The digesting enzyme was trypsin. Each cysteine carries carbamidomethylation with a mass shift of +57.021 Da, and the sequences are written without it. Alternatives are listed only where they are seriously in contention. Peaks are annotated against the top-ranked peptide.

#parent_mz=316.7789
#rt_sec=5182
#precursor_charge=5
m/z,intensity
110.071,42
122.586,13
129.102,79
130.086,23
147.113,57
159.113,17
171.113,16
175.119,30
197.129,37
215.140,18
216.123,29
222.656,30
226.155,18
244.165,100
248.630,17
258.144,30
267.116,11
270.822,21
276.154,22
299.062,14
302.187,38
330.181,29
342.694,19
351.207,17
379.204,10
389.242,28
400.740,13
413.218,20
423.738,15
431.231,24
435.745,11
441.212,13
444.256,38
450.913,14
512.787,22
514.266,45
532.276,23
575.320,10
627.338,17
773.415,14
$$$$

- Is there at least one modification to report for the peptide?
  Nope.

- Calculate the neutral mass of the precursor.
  That works out to 1578.858 Da: (m/z − 1.00728) × 5.

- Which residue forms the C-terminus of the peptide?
  Residue: arginine (R).

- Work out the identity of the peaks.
  110.071 imm(H)
175.119 y1
222.656 y3^2+
342.694 y5-17^2+
351.207 y5^2+
400.740 y6^2+
431.231 b8-18^2+
435.745 y7-17^2+
444.256 y7^2+
450.913 y11^3+
512.787 y8^2+
627.338 y10^2+

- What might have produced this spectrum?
  TKPTQHSVQELRR [99%]

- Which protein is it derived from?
  CTP synthase (pyrG, O25116, Helicobacter pylori), residues 189 to 201.